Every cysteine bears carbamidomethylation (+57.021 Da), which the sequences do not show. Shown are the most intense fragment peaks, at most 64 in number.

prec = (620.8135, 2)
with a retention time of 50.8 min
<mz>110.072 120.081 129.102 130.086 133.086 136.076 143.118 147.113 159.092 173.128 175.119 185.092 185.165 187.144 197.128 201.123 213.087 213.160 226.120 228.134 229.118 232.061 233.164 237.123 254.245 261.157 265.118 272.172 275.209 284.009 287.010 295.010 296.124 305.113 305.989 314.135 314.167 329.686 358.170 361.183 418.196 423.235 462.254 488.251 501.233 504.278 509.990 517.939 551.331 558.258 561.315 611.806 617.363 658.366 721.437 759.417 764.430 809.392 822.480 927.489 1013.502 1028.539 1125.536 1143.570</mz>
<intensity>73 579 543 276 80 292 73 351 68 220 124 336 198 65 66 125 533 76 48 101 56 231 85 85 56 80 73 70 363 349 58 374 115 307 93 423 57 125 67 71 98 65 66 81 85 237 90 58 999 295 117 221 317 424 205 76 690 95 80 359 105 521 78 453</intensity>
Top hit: PDTYFLNDKK (99%)
Mods: none
Chemical formula: C57H85N13O18
Share of listed intensity explained: 53%
Cleavages seen: 8 of 9
Precursor neutral mass: 1239.612 Da
Peak identities:
147.113 y1+
275.209 y2+
504.278 y4+
617.363 y5+
764.430 y6+
927.489 y7+
1028.539 y8+
1143.570 y9+
213.087 b2+
314.135 b3+
129.102 y1-H2O+
130.086 y1-NH3+
296.124 b3-H2O+
185.092 a2+
611.806 prec-H2O++
228.134 LN internal
237.123 TY-CO internal
265.118 TY internal
358.170 NDK internal
120.081 imm. F
136.076 imm. Y

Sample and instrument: Derived from Homo sapiens. The fragmentation method was HCD.